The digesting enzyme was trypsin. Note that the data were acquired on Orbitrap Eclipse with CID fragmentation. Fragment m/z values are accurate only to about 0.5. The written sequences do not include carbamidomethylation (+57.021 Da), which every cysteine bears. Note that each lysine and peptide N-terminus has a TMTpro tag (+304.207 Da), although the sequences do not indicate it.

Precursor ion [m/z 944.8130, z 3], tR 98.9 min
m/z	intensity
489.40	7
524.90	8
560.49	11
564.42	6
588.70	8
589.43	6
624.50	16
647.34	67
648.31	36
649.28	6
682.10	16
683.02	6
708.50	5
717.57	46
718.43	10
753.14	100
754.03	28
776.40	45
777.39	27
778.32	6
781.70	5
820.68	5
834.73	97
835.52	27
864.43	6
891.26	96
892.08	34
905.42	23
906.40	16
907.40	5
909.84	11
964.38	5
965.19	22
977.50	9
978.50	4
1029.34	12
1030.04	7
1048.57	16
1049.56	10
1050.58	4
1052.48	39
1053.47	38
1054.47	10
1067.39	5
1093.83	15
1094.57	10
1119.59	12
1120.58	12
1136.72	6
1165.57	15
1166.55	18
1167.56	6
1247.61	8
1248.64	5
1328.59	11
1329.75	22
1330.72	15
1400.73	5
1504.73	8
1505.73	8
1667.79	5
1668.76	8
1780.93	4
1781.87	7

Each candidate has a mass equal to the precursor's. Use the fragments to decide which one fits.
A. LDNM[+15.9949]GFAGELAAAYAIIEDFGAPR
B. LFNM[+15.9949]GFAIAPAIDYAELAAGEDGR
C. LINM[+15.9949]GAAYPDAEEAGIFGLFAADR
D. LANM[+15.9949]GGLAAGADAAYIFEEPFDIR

The peptide is LANM[+15.9949]GGLAAGADAAYIFEEPFDIR (D). Matched b and y ions: 2 for A, 1 for B, 1 for C and 15 for D.

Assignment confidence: 99%
What each peak is: 753.14 b(14)^2, 834.73 b(15)^2, 891.26 b(16)^2, 647.34 y(5), 717.57 b(13)^2, 776.40 y(6), 1052.48 y(8), 648.31 y(5) M+1, 777.39 y(6) M+1, 905.42 y(7), 1329.75 b(23)^2, 1048.57 b(8), 906.40 y(7) M+1, 624.50 b(11)^2, 682.10 b(12)^2, 1165.57 y(9), 1093.83 b(19)^2, 1029.34 b(18)^2, 1119.59 b(9), 560.49 b(9)^2, 1328.59 y(10), 1049.56 b(8) M+1, 977.50 b(7), 1505.73 b(14) M+1, 524.90 b(8)^2, 1247.61 b(11), 1504.73 b(14), 489.40 b(2), 864.43 b(6), 708.50 b(13)-H2O^2, 1248.64 b(11) M+1, 964.38 b(17)^2, 1667.79 b(15), 978.50 b(7) M+1, 1780.93 b(16)